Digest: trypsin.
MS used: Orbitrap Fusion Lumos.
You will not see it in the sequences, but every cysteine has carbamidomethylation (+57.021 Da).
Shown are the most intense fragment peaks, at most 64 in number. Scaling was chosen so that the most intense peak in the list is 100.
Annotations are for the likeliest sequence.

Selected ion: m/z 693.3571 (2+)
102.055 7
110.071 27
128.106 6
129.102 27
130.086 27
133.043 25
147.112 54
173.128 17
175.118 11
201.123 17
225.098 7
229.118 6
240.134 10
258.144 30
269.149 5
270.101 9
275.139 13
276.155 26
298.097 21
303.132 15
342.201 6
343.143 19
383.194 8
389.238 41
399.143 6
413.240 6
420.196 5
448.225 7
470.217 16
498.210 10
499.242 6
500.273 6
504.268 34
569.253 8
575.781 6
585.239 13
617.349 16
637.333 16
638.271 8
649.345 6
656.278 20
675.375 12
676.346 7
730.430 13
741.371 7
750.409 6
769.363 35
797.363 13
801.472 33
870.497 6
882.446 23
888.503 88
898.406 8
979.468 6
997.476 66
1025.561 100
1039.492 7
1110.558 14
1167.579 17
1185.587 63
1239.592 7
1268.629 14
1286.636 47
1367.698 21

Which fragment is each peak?
y9 1025.561, y8 888.503, b9 997.476, y10 1185.587, y1 147.112, y11 1286.636, y3 389.238, b7 769.363, y4 504.268, y7 801.472, y2-H2O 258.144, y1-NH3 130.086, y1-H2O 129.102, imm. H 110.071, y2 276.155, imm. C(cam) 133.043, b8 882.446, int CH 298.097, b6 656.278, b3-H2O 343.143, a2 173.128, b2 201.123, y10-H2O 1167.579, a4 470.217, y5 617.349, b10 1110.558, y11-H2O 1268.629, b5 585.239, y6 730.430, b4 498.210, int CH-CO 270.101, b6-H2O 638.271, int HS 225.098, b11 1239.592, imm. E 102.055, a7 741.371, int LD 229.118, y8-H2O 870.497, int TCH 399.143, b9++ 499.242, b9-H2O 979.468, int ALLD 413.240, int LLD 342.201

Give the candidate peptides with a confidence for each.
VTCHSALLDLEK
Confidence: firm

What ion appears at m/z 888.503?
It is y8 at m/z 888.503: the last 8 residues (SALLDLEK), charge 1+.

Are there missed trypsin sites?
No site was missed.